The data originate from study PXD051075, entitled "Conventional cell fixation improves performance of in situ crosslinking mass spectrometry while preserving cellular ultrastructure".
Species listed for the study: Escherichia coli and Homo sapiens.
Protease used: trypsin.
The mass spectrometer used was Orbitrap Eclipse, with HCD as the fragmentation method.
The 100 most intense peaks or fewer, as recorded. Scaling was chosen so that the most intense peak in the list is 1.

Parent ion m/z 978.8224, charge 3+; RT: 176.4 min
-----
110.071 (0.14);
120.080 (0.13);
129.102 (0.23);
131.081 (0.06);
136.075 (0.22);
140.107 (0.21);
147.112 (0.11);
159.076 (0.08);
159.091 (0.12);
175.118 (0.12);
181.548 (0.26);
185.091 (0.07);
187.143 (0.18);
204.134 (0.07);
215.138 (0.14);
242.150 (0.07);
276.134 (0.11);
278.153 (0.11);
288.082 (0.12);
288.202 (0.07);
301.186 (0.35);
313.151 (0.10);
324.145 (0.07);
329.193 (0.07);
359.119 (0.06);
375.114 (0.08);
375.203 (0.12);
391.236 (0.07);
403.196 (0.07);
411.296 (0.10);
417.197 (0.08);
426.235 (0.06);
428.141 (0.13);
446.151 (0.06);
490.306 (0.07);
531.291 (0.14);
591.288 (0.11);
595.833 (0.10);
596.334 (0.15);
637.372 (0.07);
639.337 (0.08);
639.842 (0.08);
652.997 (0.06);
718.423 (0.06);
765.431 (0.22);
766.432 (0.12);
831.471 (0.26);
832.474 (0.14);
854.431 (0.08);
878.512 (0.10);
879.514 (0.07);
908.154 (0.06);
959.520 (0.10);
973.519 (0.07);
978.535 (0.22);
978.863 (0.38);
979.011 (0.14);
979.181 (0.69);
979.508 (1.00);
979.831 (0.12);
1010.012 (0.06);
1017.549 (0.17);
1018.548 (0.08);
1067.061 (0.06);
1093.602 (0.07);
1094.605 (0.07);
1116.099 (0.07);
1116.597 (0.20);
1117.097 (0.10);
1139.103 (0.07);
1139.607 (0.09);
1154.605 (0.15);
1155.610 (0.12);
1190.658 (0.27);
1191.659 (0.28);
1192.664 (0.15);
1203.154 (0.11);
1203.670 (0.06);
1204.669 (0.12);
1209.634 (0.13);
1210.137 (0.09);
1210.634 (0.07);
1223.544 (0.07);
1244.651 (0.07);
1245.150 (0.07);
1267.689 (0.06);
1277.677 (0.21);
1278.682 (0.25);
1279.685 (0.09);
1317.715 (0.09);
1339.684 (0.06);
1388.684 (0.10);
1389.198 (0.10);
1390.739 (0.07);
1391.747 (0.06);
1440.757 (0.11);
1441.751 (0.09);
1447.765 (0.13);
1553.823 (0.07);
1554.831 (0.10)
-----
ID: ASNGDAWVEAHGK(cm)LYSPSQIGAFVLMK [60%]
Peak identities:
- 147.112: y1
- 278.153: y2
- 391.236: y3
- 490.306: y4
- 637.372: y5
- 765.431: y7
- 878.512: y8
- 1093.602: y10
- 1190.658: y11
- 595.833: y11 2+
- 1277.677: y12
- 1440.757: y13
- 1553.823: y14
- 1388.684: y25 2+
- 159.076: b2
- 129.102: y1-H2O
- 428.141: b5-NH3
- 131.081: a2
- 242.150: int. IGA
- 276.134: int. GAF
- 313.151: int. PSQ
- 375.203: int. GAFV
- 426.235: int. PSQI
- 110.071: immonium H
- 120.080: immonium F
- 136.075: immonium Y
- 159.091: immonium W
- 766.432: y7 M+1
- 879.514: y8 M+1
- 1094.605: y10 M+1
- 1191.659: y11 M+1
- 1192.664: y11 M+2
- 1278.682: y12 M+1
- 1279.685: y12 M+2
- 1441.751: y13 M+1
- 1554.831: y14 M+1